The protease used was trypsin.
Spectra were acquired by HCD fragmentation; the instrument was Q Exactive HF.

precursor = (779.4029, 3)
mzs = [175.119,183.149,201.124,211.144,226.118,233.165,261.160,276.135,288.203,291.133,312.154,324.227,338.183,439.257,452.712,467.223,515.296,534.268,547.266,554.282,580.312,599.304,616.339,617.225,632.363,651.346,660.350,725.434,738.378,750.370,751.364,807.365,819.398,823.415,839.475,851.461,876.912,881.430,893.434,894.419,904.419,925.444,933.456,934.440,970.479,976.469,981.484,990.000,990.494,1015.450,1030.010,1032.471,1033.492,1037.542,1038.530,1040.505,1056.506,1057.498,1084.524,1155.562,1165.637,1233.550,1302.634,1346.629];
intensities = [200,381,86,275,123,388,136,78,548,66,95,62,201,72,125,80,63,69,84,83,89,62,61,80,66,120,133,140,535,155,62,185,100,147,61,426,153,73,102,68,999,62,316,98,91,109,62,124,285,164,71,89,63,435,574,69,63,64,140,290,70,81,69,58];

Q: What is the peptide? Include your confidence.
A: IFPLLDDENNKWISAIEYR (secure)

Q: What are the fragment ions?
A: y1 at 175.119 | a2 at 233.165 | b2 at 261.160 | int PLL at 324.227 | y2 at 338.183 | int PLLD at 439.257 | y3 at 467.223 | int KWIS at 515.296 | int PLLDD at 554.282 | y4 at 580.312 | y5 at 651.346 | y6 at 738.378 | y13^2 at 819.398 | y7 at 851.461 | y14^2 at 876.912 | y15^2 at 933.456 | y16-NH3^2 at 981.484 | y16^2 at 990.000 | y16^2 13C at 990.494 | y17-NH3^2 at 1030.010 | y8 at 1037.542 | y17^2 at 1038.530 | y9 at 1165.637

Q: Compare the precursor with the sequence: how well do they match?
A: We calculate m/z 779.4022, so the error is +0.9 ppm.

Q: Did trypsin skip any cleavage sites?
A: Missed after K11; count 1.

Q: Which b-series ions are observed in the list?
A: b2.